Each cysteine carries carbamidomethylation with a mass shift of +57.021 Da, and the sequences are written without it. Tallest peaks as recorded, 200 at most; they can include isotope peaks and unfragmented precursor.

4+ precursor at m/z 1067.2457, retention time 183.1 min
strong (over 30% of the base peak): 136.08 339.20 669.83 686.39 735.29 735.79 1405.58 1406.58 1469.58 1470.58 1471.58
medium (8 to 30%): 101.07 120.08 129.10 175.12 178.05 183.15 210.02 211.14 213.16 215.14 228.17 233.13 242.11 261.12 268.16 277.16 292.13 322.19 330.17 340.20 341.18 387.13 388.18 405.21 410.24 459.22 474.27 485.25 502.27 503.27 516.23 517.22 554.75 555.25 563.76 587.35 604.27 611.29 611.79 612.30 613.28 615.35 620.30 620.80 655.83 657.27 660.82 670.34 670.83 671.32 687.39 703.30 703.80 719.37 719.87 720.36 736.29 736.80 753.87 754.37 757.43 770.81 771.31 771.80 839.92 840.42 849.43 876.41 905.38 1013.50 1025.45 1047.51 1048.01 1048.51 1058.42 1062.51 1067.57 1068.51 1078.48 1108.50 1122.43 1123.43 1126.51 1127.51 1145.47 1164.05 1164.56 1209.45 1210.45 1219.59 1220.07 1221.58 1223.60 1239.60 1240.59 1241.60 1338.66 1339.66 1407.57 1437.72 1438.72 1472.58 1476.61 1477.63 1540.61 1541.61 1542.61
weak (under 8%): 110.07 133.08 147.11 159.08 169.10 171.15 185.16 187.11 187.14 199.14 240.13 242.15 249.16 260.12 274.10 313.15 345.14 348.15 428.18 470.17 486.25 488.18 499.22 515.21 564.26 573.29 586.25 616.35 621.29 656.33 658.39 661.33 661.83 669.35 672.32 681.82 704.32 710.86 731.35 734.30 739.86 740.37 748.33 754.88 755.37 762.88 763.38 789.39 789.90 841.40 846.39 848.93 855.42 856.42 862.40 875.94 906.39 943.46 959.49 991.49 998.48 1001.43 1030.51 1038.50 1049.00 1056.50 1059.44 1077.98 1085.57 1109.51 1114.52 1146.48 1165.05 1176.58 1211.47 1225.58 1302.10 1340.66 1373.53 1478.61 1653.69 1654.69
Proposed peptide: LTDADAM[+15.9949]KYTIVVSATASDAAPLQYLAPYSGCSM[+15.9949]GEYFR, strong
Precursor mass error: -2.5 ppm
Share of listed intensity explained: 75%
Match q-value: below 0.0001
Observed mass: 4264.954 Da
Ion assignments: 101.07 (immonium Q) | 120.08 (immonium F) | 136.08 (immonium Y) | 159.08 (SA internal) | 169.10 (AP internal) | 171.15 (VV-CO internal) | 175.12 (y1) | 183.15 (PL-CO internal) | 185.16 (IV-CO internal) | 187.11 (VS internal) | 187.14 (a2) | 199.14 (VV internal) | 211.14 (PL internal) | 213.16 (IV internal) | 215.14 (b2) | 233.13 (PY-CO internal) | 240.13 (AAP internal) | 242.11 (SAT-H2O internal) | 242.15 (LQ internal) | 249.16 (YL-CO internal) | 260.12 (SAT internal) | 261.12 (PY internal) | 274.10 (ASD internal) | 277.16 (YL internal) | 292.13 (QY internal) | 322.19 (y2) | 330.17 (b3) | 339.20 (PLQ internal) | 340.20 (PLQ internal iso1) | 345.14 (ASDA internal) | 348.15 (PYS internal) | 405.21 (LQY internal) | 410.24 (APLQ internal) | 485.25 (y3) | 502.27 (PLQY internal) | 503.27 (PLQY internal iso1) | 516.23 (b5) | 554.75 (b10-H2O++) | 555.25 (b10-H2O++ iso1) | 563.76 (b10++) | 564.26 (b10++ iso1) | 611.29 (b11-H2O++) | 611.79 (b11-H2O++ iso1) | 612.30 (b11-H2O++ iso2) | 615.35 (PLQYL internal) | 620.30 (b11++) | 620.80 (b11++ iso1) | 660.82 (b12-H2O++) | 661.33 (b12-H2O++ iso1) | 661.83 (b12-H2O++ iso2) | 669.83 (b12++) | 670.34 (b12++ iso1) | 670.83 (b12++ iso2) | 671.32 (y5) | 672.32 (y5 iso1) | 686.39 (PLQYLA internal) | 687.39 (PLQYLA internal iso1) | 703.30 (y12-CH4SO++) | 703.80 (y12-CH4SO++ iso1) | 710.86 (b13-NH3++) | 719.37 (b13++) | 719.87 (b13++ iso1) | 734.30 (b7) | 735.29 (y12++) | 735.79 (y12++ iso1) | 736.29 (y12++ iso2) | 736.80 (y12++ iso3) | 753.87 (b14-H2O++) | 754.37 (b14-NH3++) | 754.88 (b14-NH3++ iso1) | 755.37 (b14-NH3++ iso2) | 762.88 (b14++) | 763.38 (b14++ iso1) | 770.81 (y13++) | 771.31 (y13++ iso1) | 789.39 (b15-H2O++) | 789.90 (b15-H2O++ iso1) | 839.92 (b16-H2O++) | 840.42 (b16-H2O++ iso1) | 848.93 (b16++) | 849.43 (b16++ iso1) | 862.40 (b8) | 875.94 (b17-NH3++) | 905.38 (y7) | 906.39 (y7 iso1) | 1025.45 (b9) | 1047.51 (b21-H2O++) | 1048.01 (b21-H2O++ iso1) | 1048.51 (b21-H2O++ iso2) | 1062.51 (b10-CH4SO) | 1077.98 (y18++) | 1078.48 (y18++ iso1) | 1108.50 (b10-H2O) | 1122.43 (y9) | 1123.43 (y9 iso1) | 1126.51 (b10) | 1127.51 (b10 iso1) | 1145.47 (y10-CH4SO) | 1146.48 (y10-CH4SO iso1) | 1209.45 (y10) | 1210.45 (y10 iso1) | 1221.58 (b11-H2O) | 1239.60 (b11) | 1240.59 (b11 iso1) | 1241.60 (b11 iso2) | 1338.66 (b12) | 1339.66 (b12 iso1) | 1340.66 (b12 iso2) | 1405.58 (y12-CH4SO) | 1406.58 (y12-CH4SO iso1) | 1407.57 (y12-CH4SO iso2) | 1437.72 (b13) | 1438.72 (b13 iso1) | 1469.58 (y12) | 1470.58 (y12 iso1) | 1471.58 (y12 iso2) | 1472.58 (y12 iso3) | 1540.61 (y13) | 1541.61 (y13 iso1) | 1542.61 (y13 iso2) | 1653.69 (y14) | 1654.69 (y14 iso1)

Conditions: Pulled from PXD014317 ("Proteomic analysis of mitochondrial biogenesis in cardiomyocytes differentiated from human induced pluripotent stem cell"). The study's record names Homo sapiens and Mus musculus. Recorded for this sample: material: heart; time: adult (90 days); extract: mitochondria-enriched protein extract. Proteolysis: trypsin. The experiment used Q Exactive as its mass spectrometer.